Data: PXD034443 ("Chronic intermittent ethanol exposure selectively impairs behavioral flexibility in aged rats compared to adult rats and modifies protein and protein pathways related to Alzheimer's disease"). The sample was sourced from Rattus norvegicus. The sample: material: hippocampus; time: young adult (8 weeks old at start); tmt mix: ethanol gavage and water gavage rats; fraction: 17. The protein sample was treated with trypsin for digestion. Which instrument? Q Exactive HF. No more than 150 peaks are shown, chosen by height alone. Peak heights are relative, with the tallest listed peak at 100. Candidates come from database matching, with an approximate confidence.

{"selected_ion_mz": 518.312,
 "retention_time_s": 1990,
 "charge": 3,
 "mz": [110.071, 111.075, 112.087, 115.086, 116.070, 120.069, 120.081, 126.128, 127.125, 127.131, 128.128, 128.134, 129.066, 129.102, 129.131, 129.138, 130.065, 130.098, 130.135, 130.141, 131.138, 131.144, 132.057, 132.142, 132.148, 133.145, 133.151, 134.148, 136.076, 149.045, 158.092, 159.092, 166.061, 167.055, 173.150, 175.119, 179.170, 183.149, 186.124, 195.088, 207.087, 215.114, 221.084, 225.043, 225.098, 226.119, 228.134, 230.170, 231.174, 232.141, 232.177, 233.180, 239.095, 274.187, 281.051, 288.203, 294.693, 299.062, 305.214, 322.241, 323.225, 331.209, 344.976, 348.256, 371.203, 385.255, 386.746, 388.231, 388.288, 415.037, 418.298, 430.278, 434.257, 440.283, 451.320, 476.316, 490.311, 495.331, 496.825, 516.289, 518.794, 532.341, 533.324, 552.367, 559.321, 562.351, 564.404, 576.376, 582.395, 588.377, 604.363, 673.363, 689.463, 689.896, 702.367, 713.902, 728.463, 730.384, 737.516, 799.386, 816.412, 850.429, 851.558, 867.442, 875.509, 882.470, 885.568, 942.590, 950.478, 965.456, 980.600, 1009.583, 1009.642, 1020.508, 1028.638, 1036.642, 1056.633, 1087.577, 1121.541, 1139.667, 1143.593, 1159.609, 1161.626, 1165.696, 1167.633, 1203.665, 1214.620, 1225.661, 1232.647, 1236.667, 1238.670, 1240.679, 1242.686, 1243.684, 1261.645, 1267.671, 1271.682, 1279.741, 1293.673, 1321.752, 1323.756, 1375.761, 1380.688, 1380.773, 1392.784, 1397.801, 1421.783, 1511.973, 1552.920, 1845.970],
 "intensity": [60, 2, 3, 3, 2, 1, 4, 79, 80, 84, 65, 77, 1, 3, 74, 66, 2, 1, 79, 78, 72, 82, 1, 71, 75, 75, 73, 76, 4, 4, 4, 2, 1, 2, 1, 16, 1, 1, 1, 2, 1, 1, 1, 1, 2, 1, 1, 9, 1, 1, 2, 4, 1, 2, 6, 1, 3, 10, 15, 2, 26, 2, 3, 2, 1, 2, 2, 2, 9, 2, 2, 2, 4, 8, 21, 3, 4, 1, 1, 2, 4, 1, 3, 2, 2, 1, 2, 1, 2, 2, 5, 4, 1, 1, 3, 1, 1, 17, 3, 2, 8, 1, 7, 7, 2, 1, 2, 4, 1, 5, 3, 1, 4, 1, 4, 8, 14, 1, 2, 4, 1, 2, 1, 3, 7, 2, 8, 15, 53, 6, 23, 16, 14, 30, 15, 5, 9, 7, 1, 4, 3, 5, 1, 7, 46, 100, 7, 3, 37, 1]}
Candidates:
1. (+304.21)-K(+304.21)NWQNVR [probable, 90%]
Modified residues: a TMTpro tag on the N-terminus and a TMTpro tag on K1
Explained intensity: 64%
Neutral mass: 1551.914 Da
Stretches of unproven order: none
Fragment assignments: 112.087 (imm(R-NH3)) | 126.128 (tag reporter) | 127.125 (tag reporter) | 127.131 (tag reporter) | 128.128 (tag reporter) | 128.134 (tag reporter) | 129.131 (tag reporter) | 129.138 (tag reporter) | 130.135 (tag reporter) | 130.141 (tag reporter) | 131.138 (tag reporter) | 131.144 (tag reporter) | 132.142 (tag reporter) | 132.148 (tag reporter) | 133.145 (tag reporter) | 133.151 (tag reporter) | 134.148 (tag reporter) | 158.092 (y1-NH3) | 159.092 (imm(W)) | 175.119 (y1) | 274.187 (y2) | 305.214 (whole tag) | 371.203 (y3-NH3) | 388.231 (y3) | 516.289 (y4) | 702.367 (y5) | 737.516 (b1) | 799.386 (y6-NH3) | 816.412 (y6) | 851.558 (b2) | 1009.642 (a3) | 1165.696 (b4) | 1279.741 (b5) | 1552.920 (parent)